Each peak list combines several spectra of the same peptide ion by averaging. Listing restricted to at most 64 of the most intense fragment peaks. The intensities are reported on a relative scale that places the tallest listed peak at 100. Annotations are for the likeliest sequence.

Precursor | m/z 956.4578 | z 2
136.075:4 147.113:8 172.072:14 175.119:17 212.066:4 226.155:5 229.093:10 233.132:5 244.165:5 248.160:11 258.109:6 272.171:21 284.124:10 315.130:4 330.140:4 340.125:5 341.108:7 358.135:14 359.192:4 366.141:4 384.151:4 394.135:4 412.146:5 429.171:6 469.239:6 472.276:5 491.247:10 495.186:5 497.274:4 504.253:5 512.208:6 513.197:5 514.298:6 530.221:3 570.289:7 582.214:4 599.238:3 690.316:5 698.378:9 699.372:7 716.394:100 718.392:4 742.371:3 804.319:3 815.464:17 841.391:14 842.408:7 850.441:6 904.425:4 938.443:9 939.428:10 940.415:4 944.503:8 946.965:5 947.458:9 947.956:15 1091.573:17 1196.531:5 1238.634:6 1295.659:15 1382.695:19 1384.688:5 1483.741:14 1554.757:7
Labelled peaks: 147.113 [y1]; 248.160 [y2]; 491.247 [y4]; 716.394 [y6]; 815.464 [y7]; 944.503 [y8]; 1091.573 [y9]; 1238.634 [y10]; 1295.659 [y11]; 1382.695 [y12]; 1483.741 [y13]; 742.371 [y13++]; 842.408 [y15++]; 172.072 [b2]; 229.093 [b3]; 358.135 [b4]; 429.171 [b5]; 530.221 [b6]; 1196.531 [b12]; 359.192 [y3-H2O]; 698.378 [y6-H2O]; 699.372 [y6-NH3]; 212.066 [b3-NH3]; 340.125 [b4-H2O]; 341.108 [b4-NH3]; 412.146 [b5-NH3]; 512.208 [b6-H2O]; 513.197 [b6-NH3]; 599.238 [b7-H2O]; 804.319 [b9-NH3]; 330.140 [a4]; 947.458 [precursor-H2O++]; 226.155 [int. PK]; 258.109 [int. GEA]; 315.130 [int. GGEA]; 469.239 [int. PKNE]; 570.289 [int. PKNET]; 947.956 [precursor-H2O++ isotope]
Top hit: NGGEATSGFFEVPKNETK
Est. probability: 99%
Other possibilities: nothing close
Chemical formula: C83H126N22O30
Monoisotopic mass: 1910.9010 Da
Explained intensity: 70%
Cleavages seen: 14 of 17
Organism: Escherichia coli

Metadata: Sample species: Escherichia coli. Tandem mass spectra were obtained by HCD.